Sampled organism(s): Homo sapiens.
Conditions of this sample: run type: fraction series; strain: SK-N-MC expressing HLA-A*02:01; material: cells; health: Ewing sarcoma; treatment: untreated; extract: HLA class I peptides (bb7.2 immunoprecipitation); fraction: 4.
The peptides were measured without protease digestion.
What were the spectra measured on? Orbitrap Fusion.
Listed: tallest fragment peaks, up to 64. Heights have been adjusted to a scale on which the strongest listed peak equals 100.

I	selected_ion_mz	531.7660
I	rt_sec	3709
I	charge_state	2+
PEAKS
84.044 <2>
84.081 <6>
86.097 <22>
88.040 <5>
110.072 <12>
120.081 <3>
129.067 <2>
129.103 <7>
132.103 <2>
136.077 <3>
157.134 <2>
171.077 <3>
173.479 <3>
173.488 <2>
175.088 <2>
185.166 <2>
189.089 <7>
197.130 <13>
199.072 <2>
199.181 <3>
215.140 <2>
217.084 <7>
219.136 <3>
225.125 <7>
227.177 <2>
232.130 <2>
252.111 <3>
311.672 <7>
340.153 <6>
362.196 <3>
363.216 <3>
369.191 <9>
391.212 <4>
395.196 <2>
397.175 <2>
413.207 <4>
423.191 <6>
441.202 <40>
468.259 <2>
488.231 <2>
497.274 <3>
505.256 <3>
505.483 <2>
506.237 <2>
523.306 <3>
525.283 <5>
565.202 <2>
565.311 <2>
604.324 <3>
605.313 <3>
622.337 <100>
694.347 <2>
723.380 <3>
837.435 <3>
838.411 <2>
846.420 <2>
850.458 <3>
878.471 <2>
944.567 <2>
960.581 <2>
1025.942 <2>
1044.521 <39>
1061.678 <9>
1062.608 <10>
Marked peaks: a1 = 84.044 | immonium L/I = 86.097 | immonium D = 88.040 | immonium H = 110.072 | DT-CO internal = 189.089 | a2 = 197.130 | DT-H2O internal = 199.072 | DT internal = 217.084 | b2 = 225.125 | y2 = 232.130 | HN internal = 252.111 | y6^2+ = 311.672 | b3 = 340.153 | y7^2+ = 362.196 | y3 = 369.191 | PGVH internal = 391.212 | a4 = 413.207 | b4-H2O = 423.191 | b4 = 441.202 | y4 = 468.259 | PGVHN internal = 505.256 | y5 = 525.283 | y6-NH3 = 605.313 | y6 = 622.337 | b7 = 694.347 | y7 = 723.380 | y8 = 838.411
Peptide call: (pyro)-QLDTPGVHNV
Match confidence: confident
Theoretical neutral mass: 1061.5142 Da
Explained intensity: 66%
Cleavages seen: 7 of 9
Organism: Homo sapiens
Observed mass: 1061.517 Da